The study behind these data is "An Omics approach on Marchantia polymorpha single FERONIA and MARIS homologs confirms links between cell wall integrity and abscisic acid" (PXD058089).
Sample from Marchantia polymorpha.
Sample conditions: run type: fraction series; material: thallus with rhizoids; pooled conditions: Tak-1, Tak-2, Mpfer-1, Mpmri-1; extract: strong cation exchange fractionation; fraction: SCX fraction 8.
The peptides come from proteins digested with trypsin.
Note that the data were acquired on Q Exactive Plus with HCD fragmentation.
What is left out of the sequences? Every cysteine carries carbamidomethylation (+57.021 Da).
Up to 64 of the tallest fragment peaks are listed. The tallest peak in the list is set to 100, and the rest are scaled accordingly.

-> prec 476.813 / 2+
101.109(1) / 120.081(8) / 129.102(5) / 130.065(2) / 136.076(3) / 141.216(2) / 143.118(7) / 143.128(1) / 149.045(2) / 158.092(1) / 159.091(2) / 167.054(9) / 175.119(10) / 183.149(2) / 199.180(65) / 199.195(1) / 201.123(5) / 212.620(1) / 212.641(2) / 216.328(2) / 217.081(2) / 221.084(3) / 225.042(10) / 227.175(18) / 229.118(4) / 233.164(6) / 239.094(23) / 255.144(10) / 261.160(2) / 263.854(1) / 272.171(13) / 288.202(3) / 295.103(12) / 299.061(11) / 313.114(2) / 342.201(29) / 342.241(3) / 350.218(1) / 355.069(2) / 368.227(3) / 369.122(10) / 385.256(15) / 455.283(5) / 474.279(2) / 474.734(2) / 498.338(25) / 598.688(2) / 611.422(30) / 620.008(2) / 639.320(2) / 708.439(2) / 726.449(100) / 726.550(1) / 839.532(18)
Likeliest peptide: LLDLLLPR
Chance of being right: 99%
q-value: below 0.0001
Species: Marchantia polymorpha
Precursor neutral mass: 951.611 Da
Explained peaks: 175.119: y1, 272.171: y2, 385.256: y3, 498.338: y4, 611.422: y5, 726.449: y6, 839.532: y7, 227.175: b2, 342.201: b3, 455.283: b4, 158.092: y1-NH3, 255.144: y2-NH3, 368.227: y3-NH3, 708.439: y6-H2O, 199.180: a2, 201.123: int(LD-CO), 229.118: int(LD)